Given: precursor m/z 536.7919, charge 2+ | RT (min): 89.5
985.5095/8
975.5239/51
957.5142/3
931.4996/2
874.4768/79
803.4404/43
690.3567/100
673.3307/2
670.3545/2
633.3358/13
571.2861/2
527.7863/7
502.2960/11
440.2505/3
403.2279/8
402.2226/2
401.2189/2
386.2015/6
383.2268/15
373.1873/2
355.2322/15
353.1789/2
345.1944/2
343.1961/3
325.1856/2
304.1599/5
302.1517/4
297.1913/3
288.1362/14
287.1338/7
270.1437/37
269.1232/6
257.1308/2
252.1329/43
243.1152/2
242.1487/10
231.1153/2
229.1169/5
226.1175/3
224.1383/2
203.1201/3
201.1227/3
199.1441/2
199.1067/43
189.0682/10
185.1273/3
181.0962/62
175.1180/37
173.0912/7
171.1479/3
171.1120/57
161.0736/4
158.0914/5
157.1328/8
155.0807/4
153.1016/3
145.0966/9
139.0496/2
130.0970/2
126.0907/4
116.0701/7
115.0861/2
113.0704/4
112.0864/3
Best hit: PTAIGMVVER
Probability correct: 99%
PTMs: none
Chemical formula: C46H81N13O14S
Error: -5.0 ppm
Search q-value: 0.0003
Protein's organism: Homo sapiens
Specificity: one end was not made by the enzyme
Interpreted peaks: 112.0864 -> immonium R-NH3; 145.0966 -> int. TA-CO; 155.0807 -> int. TA-H2O; 157.1328 -> int. AI-CO; 158.0914 -> y1-NH3; 161.0736 -> int. GM-CO; 171.1120 -> a2; 171.1479 -> int. VV-CO; 173.0912 -> int. TA; 175.1180 -> y1; 181.0962 -> b2-H2O; 185.1273 -> int. AI; 189.0682 -> int. GM; 199.1067 -> b2; 199.1441 -> int. VV; 201.1227 -> int. VE-CO; 203.1201 -> int. MV-CO; 229.1169 -> int. VE; 231.1153 -> int. MV; 242.1487 -> a3; 252.1329 -> b3-H2O; 270.1437 -> b3; 287.1338 -> y2-NH3; 288.1362 -> int. GMV; 302.1517 -> int. IGM; 304.1599 -> y2; 343.1961 -> int. TAIG; 355.2322 -> a4; 373.1873 -> int. AIGM; 383.2268 -> b4; 386.2015 -> y3-NH3; 401.2189 -> int. IGMV; 402.2226 -> y7^2; 403.2279 -> y3; 440.2505 -> b5; 502.2960 -> y4; 527.7863 -> prec-H2O^2; 571.2861 -> b6; 633.3358 -> y5; 670.3545 -> b7; 673.3307 -> y6-NH3; 690.3567 -> y6; 803.4404 -> y7; 874.4768 -> y8; 957.5142 -> y9-H2O; 975.5239 -> y9

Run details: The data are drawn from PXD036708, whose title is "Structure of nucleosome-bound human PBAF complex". The biological source of the sample is Homo sapiens. Recorded for this sample: strain: Expi293F; material: purified recombinant PBAF complex bound to acetylated nucleosome; treatment: DSS cross-linking with ADP-BeF3. The proteins had been digested by trypsin. Note that the data were acquired on Q Exactive with HCD fragmentation.